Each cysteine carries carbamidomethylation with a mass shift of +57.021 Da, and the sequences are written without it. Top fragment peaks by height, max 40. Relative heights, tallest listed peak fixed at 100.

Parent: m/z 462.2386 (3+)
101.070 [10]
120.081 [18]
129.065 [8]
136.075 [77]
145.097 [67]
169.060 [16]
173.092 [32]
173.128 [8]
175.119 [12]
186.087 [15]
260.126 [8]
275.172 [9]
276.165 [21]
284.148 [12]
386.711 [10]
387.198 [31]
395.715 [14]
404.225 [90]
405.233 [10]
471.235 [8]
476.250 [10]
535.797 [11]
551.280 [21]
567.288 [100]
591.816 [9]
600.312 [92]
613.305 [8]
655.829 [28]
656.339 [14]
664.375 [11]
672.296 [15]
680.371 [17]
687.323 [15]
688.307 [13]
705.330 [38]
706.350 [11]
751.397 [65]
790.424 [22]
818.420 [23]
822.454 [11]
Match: GQERFSLYQTR, probability 99%
Mods: none | Chemical formula: C60H93N19O19 | Precursor error: +3.2 ppm | From protein: Nesprin-2 (SYNE2, Q8WXH0) | Position in protein: 5728-5738 | Protein's organism: Homo sapiens
Peaks accounted for:
y1: 175.119
y2: 276.165
y3: 404.225
y4: 567.288
y4++: 284.148
y5: 680.371
y9++: 600.312
b2: 186.087
b4: 471.235
b6: 705.330
b7: 818.420
y3-NH3: 387.198
y10-NH3++: 655.829
b2-NH3: 169.060
b6-H2O: 687.323
b6-NH3: 688.307
a7: 790.424
imm Q: 101.070
imm F: 120.081
imm Y: 136.075

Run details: Source species: Homo sapiens. The digesting enzyme was trypsin. The technique used to fragment the peptides was HCD.